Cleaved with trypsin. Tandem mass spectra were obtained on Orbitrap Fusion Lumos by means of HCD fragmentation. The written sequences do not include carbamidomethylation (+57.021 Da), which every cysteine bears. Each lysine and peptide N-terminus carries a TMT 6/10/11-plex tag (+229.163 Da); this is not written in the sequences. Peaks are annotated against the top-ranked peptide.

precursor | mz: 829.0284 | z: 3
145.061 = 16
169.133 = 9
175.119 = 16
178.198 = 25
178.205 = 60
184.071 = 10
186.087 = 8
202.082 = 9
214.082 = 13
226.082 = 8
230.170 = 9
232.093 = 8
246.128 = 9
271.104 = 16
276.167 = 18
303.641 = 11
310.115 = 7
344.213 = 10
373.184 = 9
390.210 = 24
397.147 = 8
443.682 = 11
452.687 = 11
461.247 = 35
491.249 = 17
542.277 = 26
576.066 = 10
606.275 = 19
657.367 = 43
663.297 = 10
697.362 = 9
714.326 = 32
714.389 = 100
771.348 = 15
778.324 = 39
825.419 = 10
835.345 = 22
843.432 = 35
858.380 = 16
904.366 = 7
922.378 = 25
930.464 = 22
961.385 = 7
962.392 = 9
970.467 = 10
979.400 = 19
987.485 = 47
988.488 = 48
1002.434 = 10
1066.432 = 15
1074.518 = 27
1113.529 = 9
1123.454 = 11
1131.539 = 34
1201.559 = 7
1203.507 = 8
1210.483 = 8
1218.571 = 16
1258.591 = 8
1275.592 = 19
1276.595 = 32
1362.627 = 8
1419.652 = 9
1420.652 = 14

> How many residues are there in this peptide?
26 residues in total.

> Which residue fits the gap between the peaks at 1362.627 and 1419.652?
For a gap of 57.025, the match is glycine (G), with residue mass 57.021.

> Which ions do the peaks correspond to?
175.12 y_1, 276.17 y_2, 390.21 y_3, 461.25 y_4, 657.37 y_6, 714.39 y_7, 843.43 y_8, 930.46 y_9, 987.49 y_10, 1074.52 y_11, 1131.54 y_12, 1218.57 y_13, 1275.59 y_14, 1362.63 y_15, 1419.65 y_16, 344.21 b_2, 491.25 b_3, 606.28 b_4, 663.30 b_5, 778.32 b_6, 835.35 b_7, 922.38 b_8, 979.40 b_9, 1066.43 b_10, 1123.45 b_11, 1210.48 b_12, 373.18 y_3-NH3, 697.36 y_7-NH3, 825.42 y_8-H2O, 970.47 y_10-NH3, 1113.53 y_12-H2O, 542.28 b_4-CH4SO, 714.33 b_6-CH4SO, 771.35 b_7-CH4SO, 858.38 b_8-CH4SO, 904.37 b_8-H2O, 961.39 b_9-H2O, 1002.43 b_10-CH4SO, 1203.51 b_13-CH4SO, 145.06 internal GS, 184.07 internal GSG-H2O, 186.09 internal AN, 202.08 internal GSG, 214.08 internal SGS-H2O, 232.09 internal SGS, 230.17 whole tag, 962.39 b_9-H2O iso1, 988.49 y_10 iso1, 1420.65 y_16 iso1

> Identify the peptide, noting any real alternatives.
GGM(ox)DGDGSGSGSGSGSGSEGPVANTR [0.99]

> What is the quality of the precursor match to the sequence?
From the calculated m/z, 829.0280, an error of +0.5 ppm follows.

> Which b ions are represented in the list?
b2, b3, b4, b5, b6, b7, b8, b9, b10, b11 and b12.